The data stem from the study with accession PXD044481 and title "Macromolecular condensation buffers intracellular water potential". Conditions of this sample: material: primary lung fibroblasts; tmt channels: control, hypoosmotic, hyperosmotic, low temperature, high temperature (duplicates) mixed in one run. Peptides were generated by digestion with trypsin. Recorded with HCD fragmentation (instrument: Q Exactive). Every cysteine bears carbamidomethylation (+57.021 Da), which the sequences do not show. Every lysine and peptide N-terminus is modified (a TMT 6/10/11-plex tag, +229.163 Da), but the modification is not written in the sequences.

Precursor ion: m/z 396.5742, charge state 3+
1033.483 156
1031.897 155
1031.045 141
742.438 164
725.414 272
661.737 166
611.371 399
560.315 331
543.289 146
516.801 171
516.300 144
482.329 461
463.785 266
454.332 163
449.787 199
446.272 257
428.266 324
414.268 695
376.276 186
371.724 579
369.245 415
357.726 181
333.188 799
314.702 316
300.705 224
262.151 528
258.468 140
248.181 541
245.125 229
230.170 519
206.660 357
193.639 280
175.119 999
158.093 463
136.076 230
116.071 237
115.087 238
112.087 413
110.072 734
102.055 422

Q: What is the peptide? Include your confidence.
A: {"RLENLASR": "99%"}

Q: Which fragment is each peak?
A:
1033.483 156 unknown
1031.897 155 unknown
1031.045 141 unknown
742.438 164 b4
725.414 272 b4-NH3
661.737 166 unknown
611.371 399 b3-NH3
560.315 331 y5
543.289 146 y5-NH3
516.801 171 unknown
516.300 144 unknown
482.329 461 b2-NH3
463.785 266 b6^2
454.332 163 unknown
449.787 199 unknown
446.272 257 y4
428.266 324 b5^2
414.268 695 unknown
376.276 186 unknown
371.724 579 b4^2
369.245 415 unknown
357.726 181 unknown
333.188 799 y3
314.702 316 b3^2
300.705 224 unknown
262.151 528 y2
258.468 140 unknown
248.181 541 unknown
245.125 229 y2-NH3
230.170 519 tag ion
206.660 357 unknown
193.639 280 b1^2
175.119 999 y1
158.093 463 y1-NH3
136.076 230 unknown
116.071 237 unknown
115.087 238 unknown
112.087 413 imm(R-NH3)
110.072 734 unknown
102.055 422 imm(E)

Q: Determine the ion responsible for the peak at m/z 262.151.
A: Ion: y2. m/z: 262.151. Corresponds to the last 2 residues (SR), charge 1+.

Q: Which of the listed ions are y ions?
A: y1, y2, y3, y4 and y5.

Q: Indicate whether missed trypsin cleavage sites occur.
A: After R1; 1 in total.

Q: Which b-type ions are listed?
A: b1, b3, b4, b5 and b6.